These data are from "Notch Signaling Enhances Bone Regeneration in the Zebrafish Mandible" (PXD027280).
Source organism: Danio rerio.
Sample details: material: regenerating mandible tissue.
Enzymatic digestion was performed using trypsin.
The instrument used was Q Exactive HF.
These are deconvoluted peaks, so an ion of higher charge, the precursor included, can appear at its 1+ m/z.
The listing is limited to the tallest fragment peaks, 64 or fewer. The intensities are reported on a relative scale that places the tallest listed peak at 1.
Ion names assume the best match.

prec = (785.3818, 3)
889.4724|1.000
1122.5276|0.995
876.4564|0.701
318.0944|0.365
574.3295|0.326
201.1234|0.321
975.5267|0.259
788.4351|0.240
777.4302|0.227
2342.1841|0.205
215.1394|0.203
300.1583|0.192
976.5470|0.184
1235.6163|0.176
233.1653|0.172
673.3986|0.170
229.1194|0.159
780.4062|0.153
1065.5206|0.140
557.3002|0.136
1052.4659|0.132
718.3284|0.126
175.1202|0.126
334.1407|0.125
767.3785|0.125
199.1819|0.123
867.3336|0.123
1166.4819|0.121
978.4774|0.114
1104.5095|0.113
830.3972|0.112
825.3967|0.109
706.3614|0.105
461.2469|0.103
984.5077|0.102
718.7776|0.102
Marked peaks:
  175.12 y1
  318.09 b3
  461.25 y4
  557.30 y5-NH3
  574.33 y5
  673.40 y6
  788.44 y7
  889.47 y8
Rank 1: SDDVFM[Oxidation]YYTTLITDVLQTGR [fairly confident, 90%]
Modifications: oxidation on M6
Molecular formula: C104H160N24O36S
Precursor mass error: +3.7 ppm
Matched intensity: 30%
Bond coverage: 7 of 19
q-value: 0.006
Protein match: Complement C4-B isoform X1 (c4, F1Q4X5)
Position in protein: 1586-1605
Taxon: Danio rerio